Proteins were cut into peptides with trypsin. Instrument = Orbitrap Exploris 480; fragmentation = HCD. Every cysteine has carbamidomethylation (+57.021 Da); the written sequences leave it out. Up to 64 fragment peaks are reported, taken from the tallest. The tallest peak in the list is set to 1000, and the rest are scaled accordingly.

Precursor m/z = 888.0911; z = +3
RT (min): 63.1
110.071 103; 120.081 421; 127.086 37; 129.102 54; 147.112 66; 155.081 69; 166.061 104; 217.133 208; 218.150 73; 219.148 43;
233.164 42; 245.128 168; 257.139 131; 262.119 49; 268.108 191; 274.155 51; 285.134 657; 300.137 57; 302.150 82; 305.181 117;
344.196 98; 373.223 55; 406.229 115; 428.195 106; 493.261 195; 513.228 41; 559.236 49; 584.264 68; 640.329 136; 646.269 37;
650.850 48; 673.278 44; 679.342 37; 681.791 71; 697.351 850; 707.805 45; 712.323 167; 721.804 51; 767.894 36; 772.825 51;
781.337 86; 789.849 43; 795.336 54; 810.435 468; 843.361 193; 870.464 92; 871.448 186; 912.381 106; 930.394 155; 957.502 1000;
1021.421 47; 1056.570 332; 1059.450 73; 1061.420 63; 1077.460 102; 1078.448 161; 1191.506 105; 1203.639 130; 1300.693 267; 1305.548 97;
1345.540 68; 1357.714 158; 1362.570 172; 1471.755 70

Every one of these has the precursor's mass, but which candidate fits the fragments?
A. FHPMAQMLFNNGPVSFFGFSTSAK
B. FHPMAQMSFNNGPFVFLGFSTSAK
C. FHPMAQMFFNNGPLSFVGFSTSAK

B, i.e. FHPMAQMSFNNGPFVFLGFSTSAK.

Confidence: 0.99
Peak labels: {"110.07": "immonium H", "120.08": "immonium F", "127.09": "int(GP-CO)", "129.10": "y1-H2O", "147.11": "y1", "155.08": "int(GP)", "217.13": "int(PF-CO)", "218.15": "y2", "245.13": "int(PF)", "257.14": "a2", "262.12": "int(FN)", "285.13": "b2", "300.14": "int(PMA)", "302.15": "int(GPF)", "305.18": "y3", "344.20": "int(PFV)", "406.23": "y4", "428.20": "int(PMAQ)", "493.26": "y5", "513.23": "b4", "559.24": "int(PMAQM)", "584.26": "b5", "640.33": "y6", "646.27": "int(PMAQMS)", "650.85": "y12++", "673.28": "b12-NH3++", "679.34": "y7-H2O", "681.79": "b12++", "697.35": "y7", "712.32": "b6", "721.80": "b13-NH3++", "795.34": "b14-NH3++", "810.44": "y8", "843.36": "b7", "912.38": "b8-H2O", "930.39": "b8", "957.50": "y9", "1056.57": "y10", "1059.45": "b9-H2O", "1077.46": "b9", "1191.51": "b10", "1203.64": "y11", "1300.69": "y12", "1305.55": "b11", "1345.54": "b12-NH3", "1357.71": "y13", "1362.57": "b12", "1471.76": "y14"}